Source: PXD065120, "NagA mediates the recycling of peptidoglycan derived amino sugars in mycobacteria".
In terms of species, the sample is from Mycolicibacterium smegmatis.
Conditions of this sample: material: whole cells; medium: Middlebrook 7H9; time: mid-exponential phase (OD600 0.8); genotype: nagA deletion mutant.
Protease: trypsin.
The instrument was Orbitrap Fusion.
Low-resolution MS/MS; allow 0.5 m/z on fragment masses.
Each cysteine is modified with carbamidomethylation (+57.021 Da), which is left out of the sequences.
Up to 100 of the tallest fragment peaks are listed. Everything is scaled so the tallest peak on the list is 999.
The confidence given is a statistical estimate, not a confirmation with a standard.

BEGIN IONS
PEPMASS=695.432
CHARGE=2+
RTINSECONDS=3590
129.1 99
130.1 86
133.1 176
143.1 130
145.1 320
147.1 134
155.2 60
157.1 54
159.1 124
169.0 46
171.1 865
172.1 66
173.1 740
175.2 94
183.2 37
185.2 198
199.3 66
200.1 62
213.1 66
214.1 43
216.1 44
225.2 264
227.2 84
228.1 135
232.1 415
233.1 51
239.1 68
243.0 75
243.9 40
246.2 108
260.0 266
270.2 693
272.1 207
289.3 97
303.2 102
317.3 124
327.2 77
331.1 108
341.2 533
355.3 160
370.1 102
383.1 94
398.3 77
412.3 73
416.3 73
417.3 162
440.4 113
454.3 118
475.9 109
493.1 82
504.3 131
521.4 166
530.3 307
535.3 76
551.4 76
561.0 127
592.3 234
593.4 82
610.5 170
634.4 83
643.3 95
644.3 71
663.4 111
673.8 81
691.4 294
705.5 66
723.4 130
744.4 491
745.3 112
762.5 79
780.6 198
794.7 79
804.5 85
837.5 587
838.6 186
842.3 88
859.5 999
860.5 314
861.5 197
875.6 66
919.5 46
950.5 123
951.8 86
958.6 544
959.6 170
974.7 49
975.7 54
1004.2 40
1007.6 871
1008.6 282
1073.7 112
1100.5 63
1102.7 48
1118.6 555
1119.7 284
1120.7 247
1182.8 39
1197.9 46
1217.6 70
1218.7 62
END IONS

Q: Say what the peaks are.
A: 147.1 y1 +K | 246.2 y2 +V | 317.3 y3 +A | 416.3 y4 +V | 723.4 y7 +LGH | 837.5 y9 +GG | 950.5 y10 +L | 475.9 y10++ | 1007.6 y11 +G | 1120.7 y12 +I | 561.0 y12++ | 171.1 b2 +VA | 270.2 b3 +V | 440.4 b5 +IG | 974.7 b11 | 1073.7 b12 +V | 129.1 y1-H2O | 398.3 y4-H2O | 705.5 y7-H2O | 1102.7 y12-H2O | 143.1 a2 | 355.3 a4 | 412.3 a5 | 592.3 b7-H2O or y6-H2O | 780.6 b9 or y8 | 838.6 y9 isotope | 1008.6 y11 isotope

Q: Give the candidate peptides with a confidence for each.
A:
1) VAVIGLGGLGHVAVK (near certain, 99%)

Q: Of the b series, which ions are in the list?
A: b2, b3, b5, b11 and b12.

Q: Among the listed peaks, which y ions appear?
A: y1, y2, y3, y4, y7, y9, y10, y11 and y12.

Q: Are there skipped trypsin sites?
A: No missed cleavages.

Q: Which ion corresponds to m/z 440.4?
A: The m/z 440.4 peak is b5, meaning the first 5 residues (VAVIG), charge 1+.